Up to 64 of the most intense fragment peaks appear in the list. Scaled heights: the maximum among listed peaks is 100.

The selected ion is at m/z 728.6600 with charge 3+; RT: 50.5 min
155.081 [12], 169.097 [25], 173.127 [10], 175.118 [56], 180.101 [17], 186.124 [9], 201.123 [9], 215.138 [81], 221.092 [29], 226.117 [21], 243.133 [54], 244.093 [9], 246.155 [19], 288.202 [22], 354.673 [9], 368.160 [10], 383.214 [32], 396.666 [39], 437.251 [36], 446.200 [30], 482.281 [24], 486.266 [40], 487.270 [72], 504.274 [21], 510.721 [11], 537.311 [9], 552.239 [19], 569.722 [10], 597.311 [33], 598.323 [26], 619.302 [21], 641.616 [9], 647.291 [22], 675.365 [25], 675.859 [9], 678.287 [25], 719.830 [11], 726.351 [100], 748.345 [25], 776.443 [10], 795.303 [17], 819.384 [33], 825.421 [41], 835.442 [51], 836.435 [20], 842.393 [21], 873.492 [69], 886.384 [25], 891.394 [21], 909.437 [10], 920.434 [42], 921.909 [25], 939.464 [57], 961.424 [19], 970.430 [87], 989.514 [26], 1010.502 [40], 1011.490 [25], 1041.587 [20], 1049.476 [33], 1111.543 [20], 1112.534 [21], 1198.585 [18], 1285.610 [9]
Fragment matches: y1 at 175.118, y2 at 246.155, y3 at 383.214, y4 at 482.281, y5 at 597.311, y6 at 726.351, y7 at 825.421, y8 at 939.464, y9 at 1010.502, y10 at 1111.543, y11 at 1198.585, y12 at 1285.610, b2 at 221.092, b3 at 368.160, y6-H2O^2+ at 354.673, int(DGA) at 244.093
Assignment: YGFSNDGASSSTANVEDVHAR, probability 0.99
Molecular formula: C90H134N28O36
Calculated monoisotopic mass: 2182.9516 Da
Share of listed intensity explained: 28%
Backbone bonds with an ion: 14 of 20
Taxon: Homo sapiens
Measured neutral mass: 2182.958 Da

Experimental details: Organism: Homo sapiens. Conditions of this sample: material: cultured cells; medium: RPMI 1640 with 10% fetal calf serum. Method used for fragmentation: HCD.